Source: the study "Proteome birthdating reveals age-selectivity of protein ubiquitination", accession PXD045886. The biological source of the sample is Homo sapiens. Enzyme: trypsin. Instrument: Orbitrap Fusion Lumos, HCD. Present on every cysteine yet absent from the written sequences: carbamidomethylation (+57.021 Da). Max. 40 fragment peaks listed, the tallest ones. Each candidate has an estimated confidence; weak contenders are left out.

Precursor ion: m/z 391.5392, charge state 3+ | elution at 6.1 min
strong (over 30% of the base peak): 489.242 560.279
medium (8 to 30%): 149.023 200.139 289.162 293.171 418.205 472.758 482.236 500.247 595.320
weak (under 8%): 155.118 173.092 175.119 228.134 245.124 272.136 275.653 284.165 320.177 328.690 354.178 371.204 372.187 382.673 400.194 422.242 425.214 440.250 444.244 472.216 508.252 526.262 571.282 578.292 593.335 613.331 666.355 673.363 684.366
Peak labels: 175.119 y1+, 245.124 y4++, 272.136 y2-NH3+, 289.162 y2+, 354.178 b2-H2O+, 371.204 K[GG]Q internal, 372.187 b2+, 400.194 y3-H2O+, 418.205 y3+, 472.216 y4-NH3+, 482.236 b3-H2O+, 489.242 y4+, 500.247 b3+, 560.279 y5+, 595.320 b4-H2O+, 613.331 b4+, 666.355 b5-H2O+, 673.363 y6+, 684.366 b5+
Best candidate: EK[GG]QLAAENR [almost certain, 99%]
Modified residues: a diglycine remnant of ubiquitin on K2
Theoretical neutral mass: 1171.5945 Da
Explained intensity: 74%
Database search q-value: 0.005
Neutral mass: 1171.596 Da
Order not fixed by the main ion series: E1-K2